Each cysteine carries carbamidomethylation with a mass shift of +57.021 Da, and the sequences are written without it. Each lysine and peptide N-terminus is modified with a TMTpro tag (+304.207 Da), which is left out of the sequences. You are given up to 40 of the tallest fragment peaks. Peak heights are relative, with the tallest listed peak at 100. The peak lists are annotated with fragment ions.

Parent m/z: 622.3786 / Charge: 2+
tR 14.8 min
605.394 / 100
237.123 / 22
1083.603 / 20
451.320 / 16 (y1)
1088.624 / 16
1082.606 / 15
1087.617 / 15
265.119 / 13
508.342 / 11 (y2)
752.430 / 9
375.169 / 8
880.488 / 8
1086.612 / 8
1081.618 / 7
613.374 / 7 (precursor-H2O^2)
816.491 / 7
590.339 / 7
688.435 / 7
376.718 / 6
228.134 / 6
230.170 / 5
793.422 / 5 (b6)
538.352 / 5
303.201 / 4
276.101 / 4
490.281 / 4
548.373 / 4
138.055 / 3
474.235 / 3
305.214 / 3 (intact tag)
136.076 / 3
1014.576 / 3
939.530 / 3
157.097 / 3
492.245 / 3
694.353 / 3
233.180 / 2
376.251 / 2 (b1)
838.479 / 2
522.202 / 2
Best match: ASSSVGK
Reliability: 0.85
Alternative assignments: none close
Mods: only the fixed ones; Calculated mass: 1242.7429 Da; Error: -0.2 ppm; Explained intensity: 12%; Protein match: Pre-mRNA 3'-end-processing factor FIP1 (Fip1l1, Q9D824); Organism: Mus musculus; Observed mass: 1242.743 Da; Order not shown by the fragments: S2-V5

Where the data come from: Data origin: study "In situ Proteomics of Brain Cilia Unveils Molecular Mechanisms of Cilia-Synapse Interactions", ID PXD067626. This one is from Mus musculus. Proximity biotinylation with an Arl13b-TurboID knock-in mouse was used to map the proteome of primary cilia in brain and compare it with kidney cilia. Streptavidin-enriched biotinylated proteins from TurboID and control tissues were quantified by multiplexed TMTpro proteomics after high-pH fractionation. Recorded for this sample: extract: streptavidin-enriched biotinylated proteins; fraction: fraction 7. The peptides come from proteins digested with trypsin. Fragmentation = HCD.